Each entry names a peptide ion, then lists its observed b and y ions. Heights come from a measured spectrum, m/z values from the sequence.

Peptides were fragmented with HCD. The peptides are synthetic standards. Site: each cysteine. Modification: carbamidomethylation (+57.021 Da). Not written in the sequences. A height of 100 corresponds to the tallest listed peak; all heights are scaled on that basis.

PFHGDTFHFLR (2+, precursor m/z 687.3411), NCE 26
(565.281,100) (y9++) / (992.495,35) (y8) / (638.815,19) (y10++) / (382.187,19) (b3) /
(175.119,9) (y1) / (1129.554,9) (y9) / (820.446,8) (y6) / (245.128,6) (b2) /
(572.330,5) (y4) / (554.236,5) (b5) / (435.271,5) (y3) / (288.203,3) (y2) /
(719.399,3) (y5) / (1199.563,2) (b10) / (802.352,2) (b7) / (939.411,2) (b8) /
(543.743,1) (b9++)

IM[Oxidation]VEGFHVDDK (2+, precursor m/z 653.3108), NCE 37
(261.127,100) (b2) / (262.140,70) (y2) / (613.294,55) (y5) / (817.384,54) (y7) /
(1045.495,52) (y9) / (377.167,50) (y3) / (946.427,48) (y8) / (147.113,36) (y1) /
(476.235,34) (y4) / (360.195,13) (b3) / (760.362,11) (y6) / (929.455,5) (b8) /
(830.387,4) (b7)

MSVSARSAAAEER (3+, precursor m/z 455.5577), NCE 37
(617.313,100) (y12++) / (304.162,58) (y2) / (524.263,47) (y10++) / (175.119,43) (y1) /
(573.797,42) (y11++) / (733.348,23) (y7) / (219.080,12) (b2) / (575.278,12) (y5) /
(646.315,10) (y6) / (504.241,8) (y4) / (480.746,8) (y9++) / (433.204,4) (y3) /
(445.228,3) (y8++) / (932.462,1) (b10) / (288.143,1) (y5++) / (861.425,1) (b9) /
(1047.518,1) (y10) / (318.148,1) (b3) / (1061.504,1) (b11)

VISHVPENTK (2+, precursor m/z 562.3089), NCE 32
(588.299,100) (y5) / (456.233,54) (y8++) / (911.458,38) (y8) / (687.367,32) (y6) /
(412.717,22) (y7++) / (536.319,20) (b5) / (437.251,17) (b4) / (512.775,15) (y9++) /
(213.160,13) (b2) / (824.426,8) (y7) / (362.203,7) (y3) / (147.113,6) (y1) /
(248.160,5) (y2) / (876.457,5) (b8) / (300.192,3) (b3) / (762.414,3) (b7) /
(491.246,2) (y4) / (1024.542,1) (y9) / (344.187,1) (y6++)

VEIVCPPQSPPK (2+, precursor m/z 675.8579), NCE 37
(229.118,100) (b2) / (750.414,89) (y7) / (341.218,54) (y3) / (342.202,30) (b3) /
(910.445,28) (y8) / (653.362,16) (y6) / (428.250,15) (y4) / (1009.514,13) (y9) /
(244.166,10) (y2) / (375.711,9) (y7++) / (1122.598,6) (y10) / (147.113,6) (y1) /
(441.271,3) (b4) / (556.309,3) (y5)

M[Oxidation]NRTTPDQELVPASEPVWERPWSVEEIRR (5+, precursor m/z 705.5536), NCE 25
(741.715,100) (y18+++) / (545.235,22) (b9++) / (601.777,15) (b10++) / (774.738,9) (y19+++) /
(651.311,7) (b11++) / (620.282,5) (b5) / (1089.463,4) (b9) / (480.714,3) (b8++) /
(812.432,3) (y20+++) / (1202.547,3) (b10) / (1301.615,2) (b11) / (709.364,2) (y17+++) /
(919.987,2) (y14++) / (685.685,2) (y16+++) / (613.660,2) (y14+++) / (581.309,2) (y13+++) /
(1028.024,1) (y16++) / (855.447,1) (y21+++) / (960.420,1) (b8) / (175.119,1) (y1) /
(817.397,1) (b21+++) / (1112.069,1) (y18++) / (1063.542,1) (y17++) / (664.365,1) (y10++) /
(984.508,1) (y15++) / (656.674,1) (y15+++) / (519.234,1) (b4) / (416.685,1) (b7++) /
(418.187,1) (b3) / (287.177,1) (y4++) / (717.335,1) (b6) / (222.656,1) (y3++)

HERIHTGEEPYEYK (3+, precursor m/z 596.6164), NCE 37
(147.113,100) (y1) / (545.257,93) (b9++) / (593.784,74) (b10++) / (310.176,65) (y2) /
(480.736,42) (b8++) / (1089.507,36) (b9) / (673.353,31) (b5) / (699.335,29) (y5) /
(423.210,25) (b3) / (960.465,22) (b8) / (337.180,18) (b5++) / (267.109,13) (b2) /
(675.315,10) (b11++) / (416.215,9) (b7++) / (761.370,8) (y12++)

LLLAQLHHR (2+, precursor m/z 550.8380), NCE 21
(437.754,100) (y7++) / (874.501,54) (y7) / (312.178,34) (y2) / (227.175,30) (b2) /
(761.417,30) (y6) / (449.237,29) (y3) / (690.379,28) (y5) / (175.119,27) (y1) /
(789.498,26) (b7) / (494.296,25) (y8++) / (381.212,23) (y6++) / (340.259,20) (b3) /
(562.321,17) (y4) / (411.297,15) (b4) / (539.355,13) (b5) / (652.439,12) (b6) /
(926.557,11) (b8)